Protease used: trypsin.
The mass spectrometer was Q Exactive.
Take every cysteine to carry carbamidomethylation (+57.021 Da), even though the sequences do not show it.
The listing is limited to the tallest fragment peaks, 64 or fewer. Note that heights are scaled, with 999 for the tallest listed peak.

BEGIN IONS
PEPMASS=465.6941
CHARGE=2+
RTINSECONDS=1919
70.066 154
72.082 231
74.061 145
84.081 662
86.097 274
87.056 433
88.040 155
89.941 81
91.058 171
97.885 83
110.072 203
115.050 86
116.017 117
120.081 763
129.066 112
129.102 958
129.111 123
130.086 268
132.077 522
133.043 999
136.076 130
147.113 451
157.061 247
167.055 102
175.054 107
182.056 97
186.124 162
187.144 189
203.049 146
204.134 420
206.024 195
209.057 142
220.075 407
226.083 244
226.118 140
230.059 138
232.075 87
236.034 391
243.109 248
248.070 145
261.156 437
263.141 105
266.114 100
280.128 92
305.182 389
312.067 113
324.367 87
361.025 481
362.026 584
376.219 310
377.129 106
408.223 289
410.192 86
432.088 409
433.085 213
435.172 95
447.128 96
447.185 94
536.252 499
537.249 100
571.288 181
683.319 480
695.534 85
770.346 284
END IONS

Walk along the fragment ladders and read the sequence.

From precursor m/z 465.6941 and charge 2+, the neutral mass comes to 929.374 Da.

y ladder as read from the C-terminus, with water plus a proton (19.018) as the base:
y1 147.113: +128.095 = K
y2 204.134: +57.021 = G
y3 305.182: +101.048 = T
y4 376.219: +71.037 = A
y5 536.252: +160.033 = C(+57.02)
y6 683.319: +147.067 = F
y7 770.346: +87.027 = S
Beyond the last y ion, up to the whole peptide (MH+): 160.03 = C(+57.02)

Record: peptide CSFCATGK, matched; mass 929.374 Da, calculated.

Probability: 0.99
Fragment assignments: immonium T = 74.06; immonium K-NH3 = 84.08; immonium F = 120.08; y1-H2O+ = 129.10; y1-NH3+ = 130.09; a1+ = 133.04; y1+ = 147.11; y2-H2O+ = 186.12; y2+ = 204.13; a2+ = 220.08; b2-H2O+ = 230.06; b2+ = 248.07; y3+ = 305.18; y4+ = 376.22; b3-H2O+ = 377.13; y5+ = 536.25; y6+ = 683.32; y7+ = 770.35